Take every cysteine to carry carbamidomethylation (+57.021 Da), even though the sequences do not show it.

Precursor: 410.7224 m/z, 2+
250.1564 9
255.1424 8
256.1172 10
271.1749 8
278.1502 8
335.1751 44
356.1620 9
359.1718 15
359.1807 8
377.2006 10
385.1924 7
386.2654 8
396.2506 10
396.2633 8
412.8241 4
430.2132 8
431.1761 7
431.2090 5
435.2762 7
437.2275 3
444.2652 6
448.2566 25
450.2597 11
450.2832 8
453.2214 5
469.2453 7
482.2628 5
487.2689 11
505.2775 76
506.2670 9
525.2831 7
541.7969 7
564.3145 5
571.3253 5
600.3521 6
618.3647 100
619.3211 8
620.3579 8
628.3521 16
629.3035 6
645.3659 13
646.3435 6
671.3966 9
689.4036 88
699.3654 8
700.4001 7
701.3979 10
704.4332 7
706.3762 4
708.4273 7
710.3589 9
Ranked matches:
- MALGLGMK	99%
Formula: C35H65N9O9S2
Theoretical neutral mass: 819.4347 Da
Precursor error: -5.4 ppm
Explained intensity: 52%
Cleavages seen: 6 of 7
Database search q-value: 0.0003
Precursor neutral mass: 819.430 Da
Residues whose order the peaks leave open: M7-K8
Peak annotations:
278.1502 → y2
335.1751 → y3
359.1718 → int GLGM
448.2566 → y4
505.2775 → y5
525.2831 → b6-H2O
618.3647 → y6
689.4036 → y7

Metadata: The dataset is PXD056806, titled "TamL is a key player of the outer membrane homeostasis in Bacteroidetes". In terms of species, the sample is from Flavobacterium johnsoniae. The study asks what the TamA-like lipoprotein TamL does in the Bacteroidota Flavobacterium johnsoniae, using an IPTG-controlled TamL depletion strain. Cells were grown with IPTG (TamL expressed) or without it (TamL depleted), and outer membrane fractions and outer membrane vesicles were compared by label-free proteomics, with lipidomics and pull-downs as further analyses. The digest was prepared with trypsin. MS/MS acquired on timsTOF Pro.